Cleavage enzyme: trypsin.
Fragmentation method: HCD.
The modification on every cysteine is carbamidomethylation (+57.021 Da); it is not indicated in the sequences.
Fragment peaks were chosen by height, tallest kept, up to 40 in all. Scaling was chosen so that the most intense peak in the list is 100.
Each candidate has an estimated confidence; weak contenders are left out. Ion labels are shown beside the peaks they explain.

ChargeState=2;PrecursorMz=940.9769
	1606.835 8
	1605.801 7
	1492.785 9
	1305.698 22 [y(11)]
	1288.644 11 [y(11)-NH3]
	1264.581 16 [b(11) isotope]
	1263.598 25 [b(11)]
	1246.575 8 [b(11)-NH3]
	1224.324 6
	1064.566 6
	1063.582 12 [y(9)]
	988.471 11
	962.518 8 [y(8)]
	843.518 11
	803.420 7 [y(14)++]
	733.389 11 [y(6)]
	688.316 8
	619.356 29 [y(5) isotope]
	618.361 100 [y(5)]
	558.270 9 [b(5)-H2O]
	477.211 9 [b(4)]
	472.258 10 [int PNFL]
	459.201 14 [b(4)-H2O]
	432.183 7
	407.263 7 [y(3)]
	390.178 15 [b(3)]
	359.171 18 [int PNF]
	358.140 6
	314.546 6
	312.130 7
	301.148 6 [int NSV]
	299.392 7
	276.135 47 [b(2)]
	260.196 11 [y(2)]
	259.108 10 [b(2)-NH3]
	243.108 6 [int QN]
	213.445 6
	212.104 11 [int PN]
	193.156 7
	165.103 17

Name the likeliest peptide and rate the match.
FQNSVNQTTKDPNFLK
Chance of being right: 99%
Also possible: none close

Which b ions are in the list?
b2, b3, b4 and b11.

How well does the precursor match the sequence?
Using the theoretical m/z of 940.9787, one obtains an error of -1.9 ppm.

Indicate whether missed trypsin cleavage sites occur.
1 altogether: after K10.